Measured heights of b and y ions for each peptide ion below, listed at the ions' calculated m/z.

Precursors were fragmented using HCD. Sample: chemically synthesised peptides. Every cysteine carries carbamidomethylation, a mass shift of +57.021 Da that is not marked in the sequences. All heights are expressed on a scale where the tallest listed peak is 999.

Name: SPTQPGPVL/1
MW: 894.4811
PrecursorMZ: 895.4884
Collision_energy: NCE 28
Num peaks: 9
185.092 20 b2
328.223 70 y3
385.245 30 y4
414.198 100 b4
482.297 999 y5
511.251 20 b5
568.273 50 b6
610.356 30 y6
764.394 70 b8

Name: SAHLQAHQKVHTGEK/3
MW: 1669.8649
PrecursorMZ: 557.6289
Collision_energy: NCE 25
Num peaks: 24
147.113 79 y1
159.076 79 b2
296.135 289 b3
373.191 79 b7++
409.219 79 b4
434.225 79 y4
437.220 158 b8++
463.756 105 y8++
501.267 184 b9++
532.286 105 y9++
537.278 53 b5
550.802 131 b10++
567.804 131 y10++
571.283 79 y5
608.315 79 b6
619.331 158 b11++
631.834 368 y11++
670.352 210 y6
688.376 999 y12++
745.374 105 b7
756.905 421 y13++
762.887 263 b14++
798.447 131 y7
926.505 79 y8

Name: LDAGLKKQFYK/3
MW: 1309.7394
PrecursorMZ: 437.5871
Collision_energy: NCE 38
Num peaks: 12
147.113 999 y1
229.118 250 b2
310.176 390 y2
357.177 100 b4
421.250 60 y6++
457.245 200 y3
506.303 160 y8++
541.821 140 y9++
585.303 200 y4
599.335 80 y10++
713.398 360 y5
841.493 250 y6

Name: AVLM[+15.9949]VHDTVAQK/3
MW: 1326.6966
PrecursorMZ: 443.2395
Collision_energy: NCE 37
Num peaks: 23
138.089 10 y2++
147.113 999 y1
171.113 999 b2
273.666 20 y5++
275.171 310 y2
284.197 50 b3
346.208 609 y3
391.697 90 b7++
399.709 949 y7++
431.232 20 b4
445.277 170 y4
449.243 240 y8++
522.761 230 y9++
527.273 120 b10++
546.325 450 y5
579.303 160 y10++
661.352 759 y6
782.387 60 b7
798.410 679 y7
883.434 220 b8
897.479 320 y8
982.503 30 b9
1044.514 20 y9

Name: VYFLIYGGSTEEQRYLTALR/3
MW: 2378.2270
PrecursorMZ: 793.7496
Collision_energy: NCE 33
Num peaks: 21
175.119 90 y1
263.139 390 b2
359.240 20 y3
410.207 300 b3
460.288 20 y4
510.801 60 y8++
523.292 100 b4
573.372 20 y5
575.322 30 y9++
636.376 20 b5
690.367 20 y11++
733.884 30 y12++
736.435 30 y6
762.394 120 y13++
790.905 559 y14++
872.437 999 y15++
928.979 539 y16++
985.521 280 y17++
1020.595 10 y8
1059.055 290 y18++
1140.587 20 y19++

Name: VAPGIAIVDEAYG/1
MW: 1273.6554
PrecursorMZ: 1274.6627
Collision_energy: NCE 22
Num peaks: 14
268.166 20 b3
438.271 50 b5
509.308 130 b6
622.392 420 b7
653.278 30 y6
721.461 410 b8
766.362 60 y7
836.488 130 b9
837.399 60 y8
965.530 400 b10
1036.567 959 b11
1104.557 999 y11
1175.594 20 y12
1199.631 609 b12

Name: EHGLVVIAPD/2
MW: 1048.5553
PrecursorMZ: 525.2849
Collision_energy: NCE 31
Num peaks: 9
231.098 999 y2
267.109 20 b2
302.135 100 y3
324.130 20 b3
437.214 60 b4
536.283 110 b5
635.351 170 b6
748.435 120 b7
819.472 180 b8

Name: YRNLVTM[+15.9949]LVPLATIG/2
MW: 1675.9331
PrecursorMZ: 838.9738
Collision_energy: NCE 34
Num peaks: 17
189.123 140 y2
290.171 20 y3
361.208 20 y4
447.729 100 b7++
504.271 140 b8++
547.299 40 b4
553.805 70 b9++
571.345 160 y6
602.331 40 b10++
646.367 80 b5
747.415 40 b6
894.450 160 b7
1007.534 310 b8
1106.603 999 b9
1316.740 60 b11
1387.777 70 b12
1488.824 40 b13

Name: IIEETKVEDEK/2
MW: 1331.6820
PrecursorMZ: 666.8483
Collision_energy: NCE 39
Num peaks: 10
147.113 830 y1
227.175 830 b2
276.155 714 y2
391.182 389 y3
520.225 908 y4
619.293 999 y5
747.388 402 y6
848.436 688 y7
977.479 441 y8
1106.521 908 y9

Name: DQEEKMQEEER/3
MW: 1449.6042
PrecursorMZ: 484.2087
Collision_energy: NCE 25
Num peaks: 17
175.119 40 y1
244.093 320 b2
304.162 90 y2
345.656 20 y5++
373.135 40 b3
411.177 30 y6++
433.204 120 y3
475.224 200 y7++
502.178 20 b4
539.745 380 y8++
562.247 200 y4
604.267 999 y9++
630.273 10 b5
690.305 100 y5
761.313 20 b6
821.346 90 y6
949.441 20 y7

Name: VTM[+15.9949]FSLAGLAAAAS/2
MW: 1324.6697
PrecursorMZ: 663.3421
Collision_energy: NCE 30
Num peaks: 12
106.050 296 y1
177.087 703 y2
201.123 259 b2
248.124 185 y3
319.161 111 y4
348.159 222 b3
390.198 111 y5
495.227 185 b4
766.380 185 b7
823.402 999 b8
936.486 740 b9
1007.523 444 b10